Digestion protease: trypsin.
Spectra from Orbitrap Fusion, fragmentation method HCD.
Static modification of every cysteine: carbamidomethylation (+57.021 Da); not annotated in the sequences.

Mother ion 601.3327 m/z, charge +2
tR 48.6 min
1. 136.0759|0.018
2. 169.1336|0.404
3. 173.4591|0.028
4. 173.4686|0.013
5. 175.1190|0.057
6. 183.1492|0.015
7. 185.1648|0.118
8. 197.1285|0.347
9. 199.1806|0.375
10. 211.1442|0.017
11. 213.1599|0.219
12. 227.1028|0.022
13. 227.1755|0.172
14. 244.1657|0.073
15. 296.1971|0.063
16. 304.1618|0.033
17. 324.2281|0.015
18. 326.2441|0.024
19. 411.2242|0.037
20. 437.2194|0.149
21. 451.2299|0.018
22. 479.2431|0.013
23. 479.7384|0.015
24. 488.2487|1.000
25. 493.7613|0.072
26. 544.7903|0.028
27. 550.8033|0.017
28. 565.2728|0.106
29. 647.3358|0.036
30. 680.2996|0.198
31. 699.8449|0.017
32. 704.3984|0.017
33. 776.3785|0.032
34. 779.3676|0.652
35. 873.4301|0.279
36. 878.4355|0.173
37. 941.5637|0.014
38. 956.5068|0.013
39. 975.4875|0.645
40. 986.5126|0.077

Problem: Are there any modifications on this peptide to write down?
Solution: No modifications to list.

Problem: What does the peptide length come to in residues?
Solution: Residues: 10.

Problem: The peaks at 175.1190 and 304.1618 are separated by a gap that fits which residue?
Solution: The observed gap, 129.0428, agrees with the residue mass of glutamate (E), 129.0426.

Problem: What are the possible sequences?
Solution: ILPVVDNFER
Conf.: confident, 99%

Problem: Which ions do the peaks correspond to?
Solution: {"internal-PV-CO": 169.1336, "y1": 175.1190, "internal-LP-CO": 183.1492, "internal-PV": 197.1285, "a2": 199.1806, "internal-LP": 211.1442, "b2": 227.1755, "internal-PVV": 296.1971, "y2": 304.1618, "b3": 324.2281, "internal-PVVD": 411.2242, "y3": 451.2299, "y8-H2O 2+": 479.2431, "y8-NH3 2+": 479.7384, "y8 2+": 488.2487, "y9 2+": 544.7903, "y4": 565.2728, "y5": 680.2996, "y6": 779.3676, "y7": 878.4355, "y8": 975.4875}
Probably co-isolated: LVIPELTEER (2+), giving b2 213.1599, b3 326.2441, y5 647.3358, y6 776.3785, y7 873.4301, y8 986.5126